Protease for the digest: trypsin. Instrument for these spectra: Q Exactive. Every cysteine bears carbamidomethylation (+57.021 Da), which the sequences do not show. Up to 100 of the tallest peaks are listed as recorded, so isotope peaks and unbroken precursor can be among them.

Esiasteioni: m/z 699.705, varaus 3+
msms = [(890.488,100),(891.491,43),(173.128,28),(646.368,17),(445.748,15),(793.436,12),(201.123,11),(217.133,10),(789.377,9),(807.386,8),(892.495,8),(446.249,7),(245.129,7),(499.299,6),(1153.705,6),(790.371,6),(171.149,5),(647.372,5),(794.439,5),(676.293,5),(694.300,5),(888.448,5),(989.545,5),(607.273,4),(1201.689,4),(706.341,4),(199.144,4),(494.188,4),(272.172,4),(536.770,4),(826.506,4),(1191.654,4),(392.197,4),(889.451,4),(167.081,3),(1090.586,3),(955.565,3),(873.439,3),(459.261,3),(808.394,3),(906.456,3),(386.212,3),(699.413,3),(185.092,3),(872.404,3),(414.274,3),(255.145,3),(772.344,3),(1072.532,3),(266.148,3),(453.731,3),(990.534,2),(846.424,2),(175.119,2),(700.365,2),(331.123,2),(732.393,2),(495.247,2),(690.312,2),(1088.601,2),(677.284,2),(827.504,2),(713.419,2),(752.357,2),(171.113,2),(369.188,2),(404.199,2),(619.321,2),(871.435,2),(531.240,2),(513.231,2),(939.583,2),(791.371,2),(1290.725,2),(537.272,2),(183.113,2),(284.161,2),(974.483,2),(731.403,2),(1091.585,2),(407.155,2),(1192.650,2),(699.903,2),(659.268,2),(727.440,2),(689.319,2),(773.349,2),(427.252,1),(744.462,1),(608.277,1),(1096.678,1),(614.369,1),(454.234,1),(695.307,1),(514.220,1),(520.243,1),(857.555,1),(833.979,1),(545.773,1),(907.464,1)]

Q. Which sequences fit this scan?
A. TVSNEYIVTTVPFFLNPR
How sure: high, 99%

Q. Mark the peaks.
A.
mz,ion
173.128,a2
175.119,y1
183.113,b2-18
201.123,b2
217.133,internal PF-28
245.129,internal PF
255.145,y2-17
272.172,y2
331.123,internal SNE
369.188,y3-17
386.212,y3
392.197,internal PFF
407.155,internal NEY
445.748,y7^2+
446.249,y7^2+ isotope
494.188,internal SNEY
499.299,y4
513.231,b5-18
514.220,b5-17
520.243,internal NEYI
531.240,b5
619.321,internal PFFLN
646.368,y5
647.372,y5 isotope
676.293,b6-18
677.284,b6-17
694.300,b6
695.307,b6 isotope
789.377,b7-18
793.436,y6
794.439,y6 isotope
807.386,b7
808.394,b7 isotope
888.448,b8-18
889.451,b8-18 isotope
890.488,y7
891.491,y7 isotope
892.495,y7 2nd isotope
906.456,b8
907.464,b8 isotope
1191.654,y10
1192.650,y10 isotope
1290.725,y11

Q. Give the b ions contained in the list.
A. b2, b5, b6, b7 and b8.

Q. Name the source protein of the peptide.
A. Alpha-amylase (F7D13_10475, A0ABX6EIE3, Methylocystis rosea), residues 117 to 134; number of other genes with the same peptide: 1.

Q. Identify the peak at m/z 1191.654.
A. The m/z 1191.654 peak is y10, meaning the last 10 residues (TTVPFFLNPR), charge 1+.